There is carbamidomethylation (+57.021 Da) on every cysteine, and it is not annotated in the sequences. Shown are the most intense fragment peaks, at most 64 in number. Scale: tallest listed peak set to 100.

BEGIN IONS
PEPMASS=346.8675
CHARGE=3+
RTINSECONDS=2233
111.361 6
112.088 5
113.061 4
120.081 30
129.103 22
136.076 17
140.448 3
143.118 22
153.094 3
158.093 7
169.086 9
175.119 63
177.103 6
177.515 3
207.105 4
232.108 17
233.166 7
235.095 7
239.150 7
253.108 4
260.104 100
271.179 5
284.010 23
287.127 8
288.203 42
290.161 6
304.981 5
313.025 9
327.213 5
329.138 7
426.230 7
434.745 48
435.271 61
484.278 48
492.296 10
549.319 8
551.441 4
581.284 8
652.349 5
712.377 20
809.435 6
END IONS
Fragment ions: 175.119 [y1], 435.271 [y3], 434.745 [y7^2], 288.203 [y2], 120.081 [imm(F)], 143.118 [a1], 712.377 [y6], 136.076 [imm(Y)], 492.296 [y4], 549.319 [y5], 426.230 [y7-17^2], 158.093 [y1-17], 271.179 [y2-17], 112.088 [imm(R-17)], 327.213 [b2]
Shortlist:
* [Acetyl]-KRYGGFLR - very high, 99%
Mods: acetylation on the N-terminus

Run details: The sample was sourced from Homo sapiens. The fragments were produced by HCD.